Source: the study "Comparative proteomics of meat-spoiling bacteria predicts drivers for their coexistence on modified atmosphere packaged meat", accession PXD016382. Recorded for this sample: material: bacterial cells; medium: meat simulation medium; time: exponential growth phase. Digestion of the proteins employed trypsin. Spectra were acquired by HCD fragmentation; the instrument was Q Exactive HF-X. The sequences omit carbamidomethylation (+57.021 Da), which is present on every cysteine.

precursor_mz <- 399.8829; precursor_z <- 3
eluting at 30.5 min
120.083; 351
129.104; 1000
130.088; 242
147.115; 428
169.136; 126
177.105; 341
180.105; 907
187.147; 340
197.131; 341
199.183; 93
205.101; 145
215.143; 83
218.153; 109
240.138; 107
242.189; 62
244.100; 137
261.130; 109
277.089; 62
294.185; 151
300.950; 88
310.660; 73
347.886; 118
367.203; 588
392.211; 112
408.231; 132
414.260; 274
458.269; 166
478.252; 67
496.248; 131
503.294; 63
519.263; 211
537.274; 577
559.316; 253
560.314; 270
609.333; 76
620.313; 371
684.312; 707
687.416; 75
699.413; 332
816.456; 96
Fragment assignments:
- y(1)-NH3, 130.088
- y(1), 147.115
- a(2), 215.143
- y(2), 218.153
- y(7)++, 392.211
- y(9)++, 478.252
Top candidate: ELTAHEADIAK (90%)
Modifications: none | Calculated mass: 1196.6037 Da | Explained intensity: 10% | Bonds covered: 4 of 10 | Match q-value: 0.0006 | Source protein: Ferredoxin--NADP reductase (BTBSAS_10012, A0A1D2KSF8) | Species: Brochothrix thermosphacta | Precursor neutral mass: 1196.627 Da